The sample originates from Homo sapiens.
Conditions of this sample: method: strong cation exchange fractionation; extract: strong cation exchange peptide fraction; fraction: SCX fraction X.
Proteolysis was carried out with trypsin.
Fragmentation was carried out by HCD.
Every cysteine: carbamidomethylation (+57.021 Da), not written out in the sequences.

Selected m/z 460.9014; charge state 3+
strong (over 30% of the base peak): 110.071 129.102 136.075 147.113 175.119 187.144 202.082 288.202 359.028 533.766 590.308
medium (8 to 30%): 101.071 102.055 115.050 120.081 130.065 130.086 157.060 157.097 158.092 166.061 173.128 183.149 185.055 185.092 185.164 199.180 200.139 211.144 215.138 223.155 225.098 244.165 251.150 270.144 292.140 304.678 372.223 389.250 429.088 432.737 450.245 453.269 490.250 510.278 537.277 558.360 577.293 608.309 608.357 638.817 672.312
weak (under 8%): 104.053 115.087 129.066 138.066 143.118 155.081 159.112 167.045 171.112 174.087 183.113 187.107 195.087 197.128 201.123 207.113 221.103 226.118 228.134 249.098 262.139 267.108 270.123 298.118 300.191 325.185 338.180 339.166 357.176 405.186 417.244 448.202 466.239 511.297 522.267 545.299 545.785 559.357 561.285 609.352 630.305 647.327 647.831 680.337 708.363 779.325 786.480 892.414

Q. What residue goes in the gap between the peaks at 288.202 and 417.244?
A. The peaks are 129.042 apart, matching glutamate (E) with residue mass 129.043.

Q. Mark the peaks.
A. 175.119 is y1 +R, 288.202 is y2 +L, 417.244 is y3 +E, 545.299 is y4 +Q, 708.363 is y5 +Y, 432.737 is y6^2+ +R, 490.250 is y7^2+ +D, 533.766 is y8^2+ +S, 590.308 is y9^2+ +L, 647.327 is y10^2+ +N, 202.082 is b2 +SN, 158.092 is y1-NH3, 638.817 is y10-NH3^2+, 185.055 is b2-NH3, 174.087 is a2, 101.071 is imm. Q, 102.055 is imm. E, 136.075 is imm. Y, 647.831 is y10^2+ isotope

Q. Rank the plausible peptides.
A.
1) SNLSDRYQELR | 99%

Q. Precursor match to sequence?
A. The m/z should be 460.9004 in theory, so the error is +2.2 ppm.

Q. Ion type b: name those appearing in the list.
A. b2.

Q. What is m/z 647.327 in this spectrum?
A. It is y10^2+ at m/z 647.327: the last 10 residues (NLSDRYQELR), charge 2+.

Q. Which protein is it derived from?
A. Vacuolar protein sorting-associated protein 37C (VPS37C, A5D8V6), residues 65 to 75.